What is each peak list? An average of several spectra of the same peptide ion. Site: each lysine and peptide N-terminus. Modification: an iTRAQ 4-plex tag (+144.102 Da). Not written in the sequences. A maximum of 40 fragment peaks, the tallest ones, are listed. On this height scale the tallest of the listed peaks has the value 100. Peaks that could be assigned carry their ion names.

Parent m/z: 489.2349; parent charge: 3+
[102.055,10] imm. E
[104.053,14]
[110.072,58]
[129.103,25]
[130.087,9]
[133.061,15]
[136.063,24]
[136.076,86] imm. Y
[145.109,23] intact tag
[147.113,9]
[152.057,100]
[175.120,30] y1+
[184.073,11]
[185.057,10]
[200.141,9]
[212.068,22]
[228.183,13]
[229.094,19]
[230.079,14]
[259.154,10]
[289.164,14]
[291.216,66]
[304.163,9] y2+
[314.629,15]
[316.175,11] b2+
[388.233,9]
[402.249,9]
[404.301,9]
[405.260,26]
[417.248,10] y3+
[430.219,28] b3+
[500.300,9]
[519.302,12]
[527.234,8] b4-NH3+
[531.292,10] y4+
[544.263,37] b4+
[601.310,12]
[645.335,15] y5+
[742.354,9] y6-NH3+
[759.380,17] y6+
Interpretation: GNNNYNNNLER, probability 99%
Mods: only the fixed ones | Elemental formula: C56[13C]3H92N21[15N]O22 | Intensity explained: 36% | Cleavages seen: 9 of 10 | Residues whose order the peaks leave open: G1-N2

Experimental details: The sample was taken from Plasmodium falciparum. Fragmentation = HCD.